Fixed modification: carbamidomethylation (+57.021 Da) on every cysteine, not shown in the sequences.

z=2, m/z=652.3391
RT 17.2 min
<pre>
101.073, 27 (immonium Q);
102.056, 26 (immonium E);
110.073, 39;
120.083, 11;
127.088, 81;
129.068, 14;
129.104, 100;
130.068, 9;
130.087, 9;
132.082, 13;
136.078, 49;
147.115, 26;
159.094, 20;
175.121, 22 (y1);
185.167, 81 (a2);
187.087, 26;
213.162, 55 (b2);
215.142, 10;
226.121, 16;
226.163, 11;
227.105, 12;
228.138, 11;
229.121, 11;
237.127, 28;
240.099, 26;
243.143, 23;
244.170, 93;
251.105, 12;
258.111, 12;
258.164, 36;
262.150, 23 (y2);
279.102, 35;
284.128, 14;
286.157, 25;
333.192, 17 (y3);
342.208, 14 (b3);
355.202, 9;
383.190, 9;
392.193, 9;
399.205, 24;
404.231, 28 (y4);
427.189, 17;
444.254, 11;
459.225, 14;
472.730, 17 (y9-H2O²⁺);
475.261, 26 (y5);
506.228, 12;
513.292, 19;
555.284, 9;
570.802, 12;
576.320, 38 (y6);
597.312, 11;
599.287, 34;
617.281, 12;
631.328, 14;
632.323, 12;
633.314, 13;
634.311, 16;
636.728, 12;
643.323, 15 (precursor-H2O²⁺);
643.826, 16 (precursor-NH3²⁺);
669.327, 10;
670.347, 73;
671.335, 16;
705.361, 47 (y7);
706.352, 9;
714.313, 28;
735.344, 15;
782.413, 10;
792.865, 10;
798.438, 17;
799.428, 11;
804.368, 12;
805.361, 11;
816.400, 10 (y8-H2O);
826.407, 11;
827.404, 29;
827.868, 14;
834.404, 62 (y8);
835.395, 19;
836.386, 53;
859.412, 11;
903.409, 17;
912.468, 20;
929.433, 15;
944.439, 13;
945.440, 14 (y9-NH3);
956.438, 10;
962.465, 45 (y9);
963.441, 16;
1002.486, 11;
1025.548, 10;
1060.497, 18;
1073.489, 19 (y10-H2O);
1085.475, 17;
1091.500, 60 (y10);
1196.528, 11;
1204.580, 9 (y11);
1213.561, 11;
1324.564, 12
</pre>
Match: VLEQEETAAASR 99%
Modified residues: none
Calculated mass: 1302.6416 Da
Precursor error: +16.9 ppm
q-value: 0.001
Organism: Homo sapiens
Residues whose order the peaks leave open: none

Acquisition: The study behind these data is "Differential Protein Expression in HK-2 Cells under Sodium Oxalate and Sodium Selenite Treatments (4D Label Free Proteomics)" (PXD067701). The sample originates from Homo sapiens. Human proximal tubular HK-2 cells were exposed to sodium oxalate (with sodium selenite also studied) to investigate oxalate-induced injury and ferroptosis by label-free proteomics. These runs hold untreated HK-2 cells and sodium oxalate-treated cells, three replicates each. Recorded for this sample: strain: HK-2; material: cells. The protease here was trypsin. Instrument: Q Exactive (fragmentation by HCD).